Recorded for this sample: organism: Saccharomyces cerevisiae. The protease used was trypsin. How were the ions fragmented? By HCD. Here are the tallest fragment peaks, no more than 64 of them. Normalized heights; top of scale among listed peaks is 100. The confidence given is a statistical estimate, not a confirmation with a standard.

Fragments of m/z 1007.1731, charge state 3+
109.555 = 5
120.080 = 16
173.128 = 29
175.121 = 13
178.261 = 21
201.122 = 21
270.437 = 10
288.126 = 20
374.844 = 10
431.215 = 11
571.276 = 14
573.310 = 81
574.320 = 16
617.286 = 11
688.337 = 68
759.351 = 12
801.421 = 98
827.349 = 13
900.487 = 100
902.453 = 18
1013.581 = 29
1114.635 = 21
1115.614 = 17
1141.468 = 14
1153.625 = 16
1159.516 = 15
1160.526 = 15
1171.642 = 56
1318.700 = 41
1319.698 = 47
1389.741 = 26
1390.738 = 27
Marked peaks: 175.121 -> y(1)+, 573.310 -> y(5)+, 688.337 -> y(6)+, 801.421 -> y(7)+, 900.487 -> y(8)+, 1013.581 -> y(9)+, 1114.635 -> y(10)+, 1171.642 -> y(11)+, 1318.700 -> y(12)+, 1389.741 -> y(13)+, 201.122 -> b(2)+, 431.215 -> b(4)+, 617.286 -> b(6)+, 1159.516 -> b(11)+, 1153.625 -> y(11)-H2O+, 173.128 -> a(2)+, 120.080 -> Imm-F, 1160.526 -> b(11)+ 13C, 1319.698 -> y(12)+ 13C, 1390.738 -> y(13)+ 13C
Likeliest peptide: SIETGEGIDWATGEALAFGTLVLDGQNVR
Confidence in the match: 99%
Modifications: none | Chemical formula: C132H207N35O46 | Calculated monoisotopic mass: 3018.4934 Da | Precursor mass error: +1.3 ppm | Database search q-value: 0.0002 | Order taken from the database: S1-I2, E3-T4, G5-E6, G7-A11, T12-L16, G25-V28